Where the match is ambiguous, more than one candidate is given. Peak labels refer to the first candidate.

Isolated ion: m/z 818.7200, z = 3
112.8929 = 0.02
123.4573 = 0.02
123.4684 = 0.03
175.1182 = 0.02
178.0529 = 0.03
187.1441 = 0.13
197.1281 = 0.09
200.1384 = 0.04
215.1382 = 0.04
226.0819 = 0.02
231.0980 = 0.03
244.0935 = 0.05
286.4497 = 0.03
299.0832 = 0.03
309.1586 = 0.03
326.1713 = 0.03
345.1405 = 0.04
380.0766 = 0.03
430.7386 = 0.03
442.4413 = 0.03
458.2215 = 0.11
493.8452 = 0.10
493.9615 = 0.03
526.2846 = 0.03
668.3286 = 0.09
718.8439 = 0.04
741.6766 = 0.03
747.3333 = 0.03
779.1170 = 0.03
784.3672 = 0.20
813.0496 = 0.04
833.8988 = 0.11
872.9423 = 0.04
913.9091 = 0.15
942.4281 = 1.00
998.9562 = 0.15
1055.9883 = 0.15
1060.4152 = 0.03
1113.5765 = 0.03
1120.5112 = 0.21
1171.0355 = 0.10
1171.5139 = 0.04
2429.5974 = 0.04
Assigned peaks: [(175.1182, "y1"), (430.7386, "y7++"), (668.3286, "y12++"), (718.8439, "y13++"), (784.3672, "y14++"), (833.8988, "y15++"), (913.9091, "y16++"), (942.4281, "y17++"), (998.9562, "y18++"), (1055.9883, "y19++"), (1120.5112, "y20++"), (1171.0355, "y21++"), (215.1382, "b2"), (458.2215, "b4"), (197.1281, "b2-H2O"), (326.1713, "b3-H2O"), (187.1441, "a2"), (813.0496, "parent-NH3+++"), (226.0819, "internal EN-H2O"), (231.0980, "internal TE"), (244.0935, "internal EN"), (345.1405, "internal TEN")]
Peptide: ITENIGC[Carbamidomethyl]VMTGMTADSRSQVQR
Assignment confidence: very strong
Modified residues: carbamidomethylation on C7
Monoisotopic mass: 2453.1461 Da
Mass error: -3.2 ppm
Explained intensity: 80%
Bond coverage: 12 of 21
Protein match: Proteasome subunit alpha type-6 (PSMA6, P60900)
Protein positions: 72-93
Measured neutral mass: 2453.138 Da
Order not shown by the fragments: G11-D15, S16-Q21

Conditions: The sample was taken from Homo sapiens. Experimental condition: clinical group: acute myeloid leukemia; method: Q Exactive LC-MS/MS. The protein sample was treated with trypsin for digestion. Fragmentation technique: HCD.